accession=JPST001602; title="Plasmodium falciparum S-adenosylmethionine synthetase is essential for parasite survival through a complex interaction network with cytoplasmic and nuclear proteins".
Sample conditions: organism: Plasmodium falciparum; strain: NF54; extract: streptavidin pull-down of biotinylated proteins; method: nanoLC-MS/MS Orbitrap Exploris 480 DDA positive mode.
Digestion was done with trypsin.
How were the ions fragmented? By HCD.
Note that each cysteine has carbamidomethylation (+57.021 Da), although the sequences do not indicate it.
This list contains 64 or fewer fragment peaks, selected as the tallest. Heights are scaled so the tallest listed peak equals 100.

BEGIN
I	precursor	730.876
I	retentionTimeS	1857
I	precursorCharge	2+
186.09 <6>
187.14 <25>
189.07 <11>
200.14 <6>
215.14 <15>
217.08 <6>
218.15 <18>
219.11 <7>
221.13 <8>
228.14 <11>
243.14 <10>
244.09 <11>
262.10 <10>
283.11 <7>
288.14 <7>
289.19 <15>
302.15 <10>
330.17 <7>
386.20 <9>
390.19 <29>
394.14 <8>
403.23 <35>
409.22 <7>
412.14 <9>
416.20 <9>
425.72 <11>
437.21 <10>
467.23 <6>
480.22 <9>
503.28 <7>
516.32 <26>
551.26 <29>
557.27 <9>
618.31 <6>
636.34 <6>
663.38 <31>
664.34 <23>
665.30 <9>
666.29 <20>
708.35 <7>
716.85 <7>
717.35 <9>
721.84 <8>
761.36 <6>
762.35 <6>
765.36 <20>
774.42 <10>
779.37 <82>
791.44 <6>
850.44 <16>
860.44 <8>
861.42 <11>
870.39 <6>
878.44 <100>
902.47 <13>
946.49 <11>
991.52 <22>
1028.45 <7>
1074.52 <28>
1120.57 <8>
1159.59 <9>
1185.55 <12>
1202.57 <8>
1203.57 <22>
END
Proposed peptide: MGINVNTLDLKQD
Match confidence: fairly high
Modifications: none | Molecular formula: C61H105N17O22S | Calculated mass: 1459.7341 Da | Matched intensity: 15% | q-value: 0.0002 | Measured neutral mass: 1459.737 Da | Residues the ladder does not order: M1-G2, N6-L8
Labelled peaks:
390.19	y3
664.34	b12 2+
946.49	y8
244.09	y2-H2O
189.07	b2
262.10	y2
302.15	b3
1159.59	y10
416.20	b4
503.28	y4
618.31	y5